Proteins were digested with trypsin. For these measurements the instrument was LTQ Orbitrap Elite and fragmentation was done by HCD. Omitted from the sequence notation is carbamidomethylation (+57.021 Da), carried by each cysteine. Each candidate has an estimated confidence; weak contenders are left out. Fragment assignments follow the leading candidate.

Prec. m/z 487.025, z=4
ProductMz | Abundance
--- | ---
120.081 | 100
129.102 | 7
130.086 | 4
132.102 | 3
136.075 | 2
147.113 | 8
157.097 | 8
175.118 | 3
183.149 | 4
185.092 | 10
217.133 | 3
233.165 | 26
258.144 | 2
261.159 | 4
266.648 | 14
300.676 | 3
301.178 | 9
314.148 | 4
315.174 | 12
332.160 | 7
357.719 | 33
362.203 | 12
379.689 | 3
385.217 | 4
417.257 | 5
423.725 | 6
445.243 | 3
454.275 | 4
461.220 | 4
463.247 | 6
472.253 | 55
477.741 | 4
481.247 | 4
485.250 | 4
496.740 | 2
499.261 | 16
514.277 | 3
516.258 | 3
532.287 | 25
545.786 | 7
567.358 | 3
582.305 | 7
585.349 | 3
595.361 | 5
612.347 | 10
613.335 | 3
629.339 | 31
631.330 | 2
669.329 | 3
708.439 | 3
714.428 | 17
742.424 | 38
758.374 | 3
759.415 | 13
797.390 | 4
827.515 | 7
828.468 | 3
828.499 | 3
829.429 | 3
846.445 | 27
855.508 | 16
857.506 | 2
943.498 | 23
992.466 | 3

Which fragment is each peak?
{"147.11": "y1", "362.20": "y3", "499.26": "y4", "612.35": "y5", "759.42": "y6", "846.45": "y7", "423.73": "y7 2+", "943.50": "y8", "472.25": "y8 2+", "545.79": "y9 2+", "261.16": "b2", "417.26": "b3", "532.29": "b4", "266.65": "b4 2+", "629.34": "b5", "315.17": "b5 2+", "742.42": "b6", "855.51": "b7", "129.10": "y1-H2O", "130.09": "y1-NH3", "258.14": "y2-NH3", "481.25": "y4-H2O", "463.25": "y8-H2O 2+", "514.28": "b4-H2O", "233.17": "a2", "714.43": "a6", "827.52": "a7", "157.10": "internal PS-CO", "185.09": "internal PS", "314.15": "internal FPS-H2O", "332.16": "internal FPS", "385.22": "internal IRD", "445.24": "internal LFPS", "485.25": "internal SFIH", "582.31": "internal PSFIH", "120.08": "immonium F"}

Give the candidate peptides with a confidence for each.
FIRDPILFPSFIHSQK (prob. 99%)

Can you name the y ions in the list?
y1, y3, y4, y5, y6, y7, y8 and y9.

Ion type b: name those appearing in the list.
b2, b3, b4, b5, b6 and b7.